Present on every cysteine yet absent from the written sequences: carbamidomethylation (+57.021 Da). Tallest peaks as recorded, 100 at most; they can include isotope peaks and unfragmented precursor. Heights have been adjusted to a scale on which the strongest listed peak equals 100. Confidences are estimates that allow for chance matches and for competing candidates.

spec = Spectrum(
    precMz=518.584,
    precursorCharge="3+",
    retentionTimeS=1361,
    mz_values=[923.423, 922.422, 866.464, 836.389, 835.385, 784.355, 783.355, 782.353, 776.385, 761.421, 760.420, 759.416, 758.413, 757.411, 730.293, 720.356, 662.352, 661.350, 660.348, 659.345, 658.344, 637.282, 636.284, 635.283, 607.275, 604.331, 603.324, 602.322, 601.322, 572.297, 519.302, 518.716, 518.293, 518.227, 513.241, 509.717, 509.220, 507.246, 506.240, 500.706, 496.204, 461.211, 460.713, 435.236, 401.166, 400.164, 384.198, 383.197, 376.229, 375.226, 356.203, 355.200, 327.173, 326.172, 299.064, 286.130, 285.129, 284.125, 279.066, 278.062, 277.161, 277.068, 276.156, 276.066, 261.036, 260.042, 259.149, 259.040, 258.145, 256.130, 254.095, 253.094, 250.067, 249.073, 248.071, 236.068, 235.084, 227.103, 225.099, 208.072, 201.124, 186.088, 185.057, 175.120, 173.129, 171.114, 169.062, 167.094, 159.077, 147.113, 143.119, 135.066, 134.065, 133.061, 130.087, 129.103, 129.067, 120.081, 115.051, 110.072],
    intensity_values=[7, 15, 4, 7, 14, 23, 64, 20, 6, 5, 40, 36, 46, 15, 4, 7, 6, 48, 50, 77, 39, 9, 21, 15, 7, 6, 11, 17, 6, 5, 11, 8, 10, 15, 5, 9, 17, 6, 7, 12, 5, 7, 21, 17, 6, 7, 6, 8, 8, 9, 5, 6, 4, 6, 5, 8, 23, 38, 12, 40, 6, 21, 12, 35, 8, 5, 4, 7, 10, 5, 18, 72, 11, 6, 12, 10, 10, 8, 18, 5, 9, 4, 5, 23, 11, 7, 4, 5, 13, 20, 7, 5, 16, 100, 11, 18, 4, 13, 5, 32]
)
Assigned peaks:
175.120 → y1 +R
435.236 → y3 +PY
572.297 → y4 +H
776.385 → y6 +GF
186.088 → b2 +GQ
835.385 → b8
169.062 → b2-NH3
110.072 → Imm-H
120.081 → Imm-F
836.389 → b8 iso1
Candidate: GQNHNVQGFHPYR
Confidence in the match: fairly confident
Modified residues: none | Formula: C68H96N24O19 | Calculated mass: 1552.7284 Da | Backbone bonds with an ion: 6 of 12 | Species: Homo sapiens | Precursor neutral mass: 1552.730 Da

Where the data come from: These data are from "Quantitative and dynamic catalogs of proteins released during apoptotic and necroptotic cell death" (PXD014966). The analysed material came from Homo sapiens. Sample conditions: time: 1 h; method: label-free. The proteins had been digested by trypsin. Fragmentation used: HCD.